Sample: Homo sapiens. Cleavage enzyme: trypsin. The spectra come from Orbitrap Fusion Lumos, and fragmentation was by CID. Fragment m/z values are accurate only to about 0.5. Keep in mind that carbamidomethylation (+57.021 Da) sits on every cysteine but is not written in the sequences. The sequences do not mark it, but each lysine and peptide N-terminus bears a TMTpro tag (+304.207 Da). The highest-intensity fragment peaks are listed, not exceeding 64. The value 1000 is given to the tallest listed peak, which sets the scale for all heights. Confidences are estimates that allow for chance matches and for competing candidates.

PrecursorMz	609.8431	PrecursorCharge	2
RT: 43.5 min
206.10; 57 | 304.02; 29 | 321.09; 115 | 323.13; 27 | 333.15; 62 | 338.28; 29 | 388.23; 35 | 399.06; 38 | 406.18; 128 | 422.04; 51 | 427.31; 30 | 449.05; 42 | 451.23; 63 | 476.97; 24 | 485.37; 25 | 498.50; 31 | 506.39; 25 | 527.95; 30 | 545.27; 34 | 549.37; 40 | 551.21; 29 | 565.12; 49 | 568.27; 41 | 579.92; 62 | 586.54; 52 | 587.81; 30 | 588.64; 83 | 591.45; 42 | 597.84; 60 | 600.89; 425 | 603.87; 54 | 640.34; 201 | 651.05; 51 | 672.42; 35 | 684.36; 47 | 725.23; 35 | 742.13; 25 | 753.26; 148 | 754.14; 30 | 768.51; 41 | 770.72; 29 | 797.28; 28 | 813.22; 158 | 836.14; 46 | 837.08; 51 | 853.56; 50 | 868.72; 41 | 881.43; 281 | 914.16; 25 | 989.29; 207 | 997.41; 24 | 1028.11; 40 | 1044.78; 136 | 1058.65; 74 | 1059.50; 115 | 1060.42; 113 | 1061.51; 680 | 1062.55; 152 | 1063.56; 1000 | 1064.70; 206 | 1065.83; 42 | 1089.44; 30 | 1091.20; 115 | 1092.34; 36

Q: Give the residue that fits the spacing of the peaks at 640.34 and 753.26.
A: Observed difference: 112.92. Matching residue: leucine or isoleucine (L/I). Residue mass: 113.08.

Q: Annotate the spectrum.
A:
mz,ion
338.28,y2+
813.22,y6+
406.18,b1+
640.34,b3+
753.26,b4+
881.43,b5+
321.09,y2-NH3+
600.89,precursor-H2O++
754.14,b4+ isotope

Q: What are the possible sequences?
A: TAYLQYR, probability 0.95

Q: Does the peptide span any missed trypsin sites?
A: Zero.

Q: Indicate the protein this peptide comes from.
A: Carnitine O-acetyltransferase (CRAT, P43155), residues 105 to 111.

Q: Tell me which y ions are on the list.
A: y2 and y6.

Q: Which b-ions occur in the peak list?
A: b1, b3, b4 and b5.